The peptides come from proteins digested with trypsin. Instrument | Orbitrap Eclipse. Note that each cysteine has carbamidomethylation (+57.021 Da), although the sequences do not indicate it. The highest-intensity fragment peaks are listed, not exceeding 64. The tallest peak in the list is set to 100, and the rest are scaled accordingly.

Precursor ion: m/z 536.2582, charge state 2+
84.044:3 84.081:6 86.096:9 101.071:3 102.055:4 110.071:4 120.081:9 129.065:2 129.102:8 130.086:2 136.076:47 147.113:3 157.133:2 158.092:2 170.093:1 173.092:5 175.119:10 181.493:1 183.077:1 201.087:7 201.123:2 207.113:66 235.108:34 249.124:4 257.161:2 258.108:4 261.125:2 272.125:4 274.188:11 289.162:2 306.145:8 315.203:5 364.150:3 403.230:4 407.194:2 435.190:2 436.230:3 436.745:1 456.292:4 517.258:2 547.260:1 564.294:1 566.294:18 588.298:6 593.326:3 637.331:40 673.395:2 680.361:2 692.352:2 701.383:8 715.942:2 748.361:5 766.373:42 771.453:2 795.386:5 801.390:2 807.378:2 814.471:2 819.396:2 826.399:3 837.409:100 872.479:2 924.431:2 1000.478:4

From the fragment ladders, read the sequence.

The precursor is at m/z 536.2582, its charge is 2+, and its neutral mass is 1070.502 Da.

y series, read from the C-terminus, beginning at water plus a proton (19.018):
y1 175.119: +156.101 = R
y2 274.188: +99.069 = V
y3 403.230: +129.042 = E
y4 566.294: +163.064 = Y
y5 637.331: +71.037 = A
y6 766.373: +129.042 = E
y7 837.409: +71.036 = A
y8 1000.478: +163.069 = Y
What remains between the final y ion and the whole peptide (MH+)? 71.03 = A

b ladder from the N-terminus, baseline proton = 1.007:
b2 235.108: +234.101 = tentatively A + Y, or F + S, or H + P, order unknown
b3 306.145: +71.037 = A
b4 435.190: +129.045 = E

The sequence assigned to this spectrum is AYAEAYEVR, and its computed mass is 1070.503 Da.

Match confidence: 0.99
Identified fragments: [(84.044, "imm(E-H2O)"), (102.055, "imm(E)"), (136.076, "imm(Y)"), (158.092, "y1-NH3"), (173.092, "internal AE-CO"), (175.119, "y1"), (183.077, "internal AE-H2O"), (201.087, "internal AE"), (207.113, "a2"), (235.108, "b2"), (257.161, "y2-NH3"), (272.125, "internal AEA"), (274.188, "y2"), (306.145, "b3"), (364.150, "internal YAE"), (403.230, "y3"), (407.194, "a4"), (435.190, "b4"), (566.294, "y4"), (637.331, "y5"), (748.361, "y6-H2O"), (766.373, "y6"), (819.396, "y7-H2O"), (837.409, "y7"), (1000.478, "y8")]